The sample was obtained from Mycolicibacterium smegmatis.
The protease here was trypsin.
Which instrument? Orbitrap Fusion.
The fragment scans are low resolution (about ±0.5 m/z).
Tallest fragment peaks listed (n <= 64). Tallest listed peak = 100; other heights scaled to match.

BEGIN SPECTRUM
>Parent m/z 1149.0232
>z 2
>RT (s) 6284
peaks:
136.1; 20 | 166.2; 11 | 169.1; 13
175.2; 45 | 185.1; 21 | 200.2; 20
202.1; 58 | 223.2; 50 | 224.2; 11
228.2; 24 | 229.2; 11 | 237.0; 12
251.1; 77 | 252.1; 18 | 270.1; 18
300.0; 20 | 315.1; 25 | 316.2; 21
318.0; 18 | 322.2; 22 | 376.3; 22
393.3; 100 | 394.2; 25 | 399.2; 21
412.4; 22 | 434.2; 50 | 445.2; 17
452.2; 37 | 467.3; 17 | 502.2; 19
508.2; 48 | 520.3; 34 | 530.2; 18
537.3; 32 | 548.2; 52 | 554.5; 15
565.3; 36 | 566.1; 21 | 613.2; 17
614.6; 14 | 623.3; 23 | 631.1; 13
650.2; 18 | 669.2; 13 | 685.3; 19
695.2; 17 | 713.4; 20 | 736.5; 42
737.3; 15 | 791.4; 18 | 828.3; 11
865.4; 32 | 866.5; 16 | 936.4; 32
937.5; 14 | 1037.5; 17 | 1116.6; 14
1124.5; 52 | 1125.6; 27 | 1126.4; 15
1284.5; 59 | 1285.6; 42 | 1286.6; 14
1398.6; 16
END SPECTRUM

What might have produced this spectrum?
SYSNIFSTLC(+57.02)STAEIDDAFR, almost certain

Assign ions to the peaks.
imm(Y) = 136.1, y1 = 175.2, a2 = 223.2, b2 = 251.1, y2 = 322.2, y3-NH3 = 376.3, y3 = 393.3, y3 13C = 394.2, b4-H2O = 434.2, b4 = 452.2, y4 = 508.2, a5 = 537.3, b5-NH3 = 548.2, b5 = 565.3, y5 = 623.3, b6-NH3 = 695.2, y6 = 736.5, y7 = 865.4, y7 13C = 866.5, y8 = 936.4, y8 13C = 937.5, y9 = 1037.5, y10 = 1124.5, y10 13C = 1125.6, y11 = 1284.5, y11 13C = 1285.6